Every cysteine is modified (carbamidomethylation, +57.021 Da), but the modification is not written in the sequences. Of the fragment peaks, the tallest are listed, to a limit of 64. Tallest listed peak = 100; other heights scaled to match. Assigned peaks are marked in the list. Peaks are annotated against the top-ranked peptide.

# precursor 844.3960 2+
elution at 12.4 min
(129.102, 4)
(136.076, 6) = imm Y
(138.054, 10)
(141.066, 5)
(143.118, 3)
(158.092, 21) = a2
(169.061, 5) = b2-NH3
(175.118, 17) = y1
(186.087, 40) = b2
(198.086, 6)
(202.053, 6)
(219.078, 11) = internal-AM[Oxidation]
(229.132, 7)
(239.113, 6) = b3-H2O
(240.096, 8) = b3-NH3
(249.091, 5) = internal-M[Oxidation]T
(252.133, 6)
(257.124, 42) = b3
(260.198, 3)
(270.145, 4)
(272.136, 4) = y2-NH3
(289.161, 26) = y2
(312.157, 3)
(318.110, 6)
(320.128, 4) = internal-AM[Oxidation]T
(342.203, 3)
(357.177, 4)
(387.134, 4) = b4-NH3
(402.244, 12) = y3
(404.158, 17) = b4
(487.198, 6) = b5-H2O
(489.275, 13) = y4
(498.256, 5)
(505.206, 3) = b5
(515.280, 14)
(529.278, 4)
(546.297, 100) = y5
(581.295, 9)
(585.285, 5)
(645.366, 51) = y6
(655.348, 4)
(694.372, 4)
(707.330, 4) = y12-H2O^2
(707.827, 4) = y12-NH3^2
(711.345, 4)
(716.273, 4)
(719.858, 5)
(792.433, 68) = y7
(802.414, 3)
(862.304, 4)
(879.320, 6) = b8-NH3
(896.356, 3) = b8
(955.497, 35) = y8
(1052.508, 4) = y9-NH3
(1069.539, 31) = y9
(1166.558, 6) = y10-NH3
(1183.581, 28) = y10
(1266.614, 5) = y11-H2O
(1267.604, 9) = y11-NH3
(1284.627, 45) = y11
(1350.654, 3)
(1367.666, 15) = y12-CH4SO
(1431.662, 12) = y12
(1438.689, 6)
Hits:
1. NAAM[Oxidation]TNNYFVGSINR - 0.99
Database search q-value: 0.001

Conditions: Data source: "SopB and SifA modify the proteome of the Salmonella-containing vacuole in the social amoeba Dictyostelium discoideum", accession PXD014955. The study covers Dictyostelium discoideum and Salmonella enterica subsp. enterica serovar Typhimurium str. 14028S. Recorded for this sample: fraction: gel slice 6. The digesting enzyme was trypsin. Instrument used: Q Exactive. Fragmentation used: HCD.